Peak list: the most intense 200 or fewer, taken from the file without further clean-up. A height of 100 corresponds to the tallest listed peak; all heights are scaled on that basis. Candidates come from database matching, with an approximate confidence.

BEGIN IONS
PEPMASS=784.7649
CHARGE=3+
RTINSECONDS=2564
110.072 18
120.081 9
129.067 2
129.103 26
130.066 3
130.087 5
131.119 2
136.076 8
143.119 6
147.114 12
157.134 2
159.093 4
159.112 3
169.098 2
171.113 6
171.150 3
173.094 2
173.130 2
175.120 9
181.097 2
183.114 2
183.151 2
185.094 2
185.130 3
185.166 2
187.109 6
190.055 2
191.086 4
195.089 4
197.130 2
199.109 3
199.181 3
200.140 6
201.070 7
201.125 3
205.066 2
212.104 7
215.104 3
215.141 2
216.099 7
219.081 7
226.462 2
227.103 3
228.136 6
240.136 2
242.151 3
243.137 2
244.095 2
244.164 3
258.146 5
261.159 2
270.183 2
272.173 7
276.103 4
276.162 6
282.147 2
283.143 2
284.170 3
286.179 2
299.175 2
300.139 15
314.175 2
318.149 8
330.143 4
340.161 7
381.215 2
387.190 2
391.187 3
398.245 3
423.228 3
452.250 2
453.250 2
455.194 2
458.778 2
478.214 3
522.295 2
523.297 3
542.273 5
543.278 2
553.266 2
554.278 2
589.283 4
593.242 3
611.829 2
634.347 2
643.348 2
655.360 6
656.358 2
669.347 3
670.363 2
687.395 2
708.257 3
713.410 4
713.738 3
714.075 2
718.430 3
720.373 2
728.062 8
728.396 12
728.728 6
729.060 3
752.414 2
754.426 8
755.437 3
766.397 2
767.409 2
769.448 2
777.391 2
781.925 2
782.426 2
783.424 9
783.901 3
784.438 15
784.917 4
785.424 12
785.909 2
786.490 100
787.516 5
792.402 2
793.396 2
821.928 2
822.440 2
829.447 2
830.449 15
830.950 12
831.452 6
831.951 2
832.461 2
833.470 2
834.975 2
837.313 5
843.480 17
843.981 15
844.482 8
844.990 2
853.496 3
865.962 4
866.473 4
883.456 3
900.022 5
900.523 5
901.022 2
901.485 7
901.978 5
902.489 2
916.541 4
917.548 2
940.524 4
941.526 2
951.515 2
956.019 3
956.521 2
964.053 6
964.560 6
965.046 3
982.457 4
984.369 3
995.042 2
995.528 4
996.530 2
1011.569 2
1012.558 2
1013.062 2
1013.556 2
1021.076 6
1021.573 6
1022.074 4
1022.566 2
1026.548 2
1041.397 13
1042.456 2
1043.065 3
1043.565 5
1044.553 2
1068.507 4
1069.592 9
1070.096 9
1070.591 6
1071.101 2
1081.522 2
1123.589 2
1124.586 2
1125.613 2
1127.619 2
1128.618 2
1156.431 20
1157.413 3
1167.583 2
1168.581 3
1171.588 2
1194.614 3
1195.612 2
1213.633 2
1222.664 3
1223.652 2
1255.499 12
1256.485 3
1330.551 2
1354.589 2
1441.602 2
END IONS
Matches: {"VDPNQIPRPIPNASVVLHETR": "99%"}
PTMs: none; Chemical formula: C103H170N32O31; Monoisotopic mass: 2351.2710 Da; Error: +0.8 ppm; Measured neutral mass: 2351.273 Da
Peak annotations:
- 110.072: immonium H
- 843.480: y15 2+
- 843.981: y15 2+ isotope
- 1069.592: y19 2+
- 175.120: y1
- 1070.096: y19 2+ isotope
- 754.426: y6
- 844.482: y15 2+ 2nd isotope
- 655.360: y5
- 1021.076: y18 2+
- 1021.573: y18 2+ isotope
- 1070.591: y19 2+ 2nd isotope
- 187.109: a2
- 964.053: y17 2+
- 964.560: y17 2+ isotope
- 900.523: y16 2+ isotope
- 542.273: y4
- 900.022: y16 2+
- 940.524: y8
- 1022.074: y18 2+ 2nd isotope
- 215.104: b2
- 853.496: y7
- 1222.664: y11
- 1011.569: y9
- 901.022: y16 2+ 2nd isotope
- 611.829: y11 2+
- 844.990: y15 2+ 3rd isotope
- 1012.558: y18-NH3 2+
- 1125.613: y10
- 1013.556: y18-NH3 2+ 2nd isotope
- 1071.101: y19 2+ 3rd isotope
- 656.358: y5 isotope
- 543.278: y4 isotope
- 1022.566: y18 2+ 3rd isotope
- 1013.062: y18-NH3 2+ isotope
- 941.526: y8 isotope
- 834.975: y15-NH3 2+
Another precursor seems to contribute: GM(ox)AVLVFSTDEAANK (2+, m/z 784.89): y1 147.114, b2 205.066, y2 261.159, b3 276.103, y9 982.457, y10 1081.522, y11 1194.614

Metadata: Digest: trypsin. Precursors were fragmented using HCD.